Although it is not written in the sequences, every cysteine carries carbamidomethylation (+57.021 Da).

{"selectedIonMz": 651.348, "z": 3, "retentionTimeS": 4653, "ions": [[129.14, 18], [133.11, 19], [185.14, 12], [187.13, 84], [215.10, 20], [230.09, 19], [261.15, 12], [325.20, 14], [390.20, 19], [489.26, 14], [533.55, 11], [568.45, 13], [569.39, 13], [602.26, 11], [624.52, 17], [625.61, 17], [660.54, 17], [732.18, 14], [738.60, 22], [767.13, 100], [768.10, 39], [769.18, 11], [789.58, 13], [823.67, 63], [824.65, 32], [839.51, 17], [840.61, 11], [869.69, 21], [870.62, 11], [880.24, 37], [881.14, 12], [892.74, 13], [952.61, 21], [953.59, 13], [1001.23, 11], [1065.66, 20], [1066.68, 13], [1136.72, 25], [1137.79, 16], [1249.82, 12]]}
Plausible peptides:
1) DVCNDVLALLTNHLINK (confidence 0.99)
Formula: C84H142N24O27S; Calculated mass: 1951.0197 Da; Explained intensity: 43%; Backbone bonds with an ion: 11 of 16; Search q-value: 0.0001; From protein: 14-3-3 domain-containing protein (A0A913XGI1); Protein positions: 96-112; Species: Exaiptasia diaphana; Order not shown by the fragments: D1-V2, D5-V6, H13-I15, N16-K17
Peak annotations: 261.15 = y2, 624.52 = y5, 738.60 = y6, 839.51 = y7, 952.61 = y8, 1065.66 = y9, 533.55 = y9^2, 1136.72 = y10, 1249.82 = y11, 789.58 = y14^2, 869.69 = y15^2, 215.10 = b2, 489.26 = b4, 129.14 = y1-18, 187.13 = a2, 840.61 = y7 isotope, 953.59 = y8 isotope, 1066.68 = y9 isotope, 1137.79 = y10 isotope

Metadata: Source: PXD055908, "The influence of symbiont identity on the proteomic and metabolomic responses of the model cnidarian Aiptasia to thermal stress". Biological source: Exaiptasia diaphana. Conditions of this sample: material: host tissue fraction (symbionts removed). The digesting enzyme was trypsin. Acquisition: HCD on Orbitrap Fusion Lumos. Low-resolution MS/MS; allow 0.5 m/z on fragment masses.